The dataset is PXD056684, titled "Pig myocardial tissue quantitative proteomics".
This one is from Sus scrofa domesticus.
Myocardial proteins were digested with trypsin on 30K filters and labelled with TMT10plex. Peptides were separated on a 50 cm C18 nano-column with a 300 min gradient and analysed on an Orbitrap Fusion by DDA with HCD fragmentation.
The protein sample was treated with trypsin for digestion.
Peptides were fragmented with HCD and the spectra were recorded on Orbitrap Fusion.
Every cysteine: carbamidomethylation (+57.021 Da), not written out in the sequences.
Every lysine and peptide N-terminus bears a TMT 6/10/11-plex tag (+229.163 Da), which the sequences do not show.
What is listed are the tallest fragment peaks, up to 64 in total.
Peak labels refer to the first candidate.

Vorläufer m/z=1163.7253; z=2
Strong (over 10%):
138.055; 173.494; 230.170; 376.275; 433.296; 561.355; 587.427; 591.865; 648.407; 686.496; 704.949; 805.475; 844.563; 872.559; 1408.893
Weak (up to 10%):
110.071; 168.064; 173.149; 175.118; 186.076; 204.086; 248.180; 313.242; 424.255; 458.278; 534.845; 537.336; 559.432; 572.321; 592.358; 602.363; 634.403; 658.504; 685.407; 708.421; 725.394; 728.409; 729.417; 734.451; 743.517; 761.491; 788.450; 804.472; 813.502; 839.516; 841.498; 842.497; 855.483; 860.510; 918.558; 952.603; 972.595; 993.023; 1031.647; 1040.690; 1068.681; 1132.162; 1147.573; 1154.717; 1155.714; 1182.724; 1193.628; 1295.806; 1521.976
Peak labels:
376.275  y1+ +K
433.296  y2+ +G
561.355  y3+ +Q
708.421  y4+ +F
805.475  y5+ +P
918.558  y6+ +I
1031.647  y7+ +L
587.427  b1+ +K
686.496  b2+ +V
743.517  b3+ +G
872.559  b4+ +E
1068.681  b6+ +PV
1182.724  b7+ +N
591.865  b7++
1295.806  b8+ +L
648.407  b8++
1408.893  b9+ +L
704.949  b9++
1521.976  b10+ +I
761.491  b10++
788.450  y5-NH3+
559.432  a1+
658.504  a2+
844.563  a4+
1040.690  a6+
1154.717  parent-H2O++
424.255  internal PVNL
537.336  internal PVNLL
230.170  cleaved tag
Shortlist: {"KVGEPVNLLIPFQGK": 0.99}
Modified residues: only the fixed ones | Share of listed intensity explained: 70% | Observed mass: 2325.436 Da | Residues the ladder does not order: P5-V6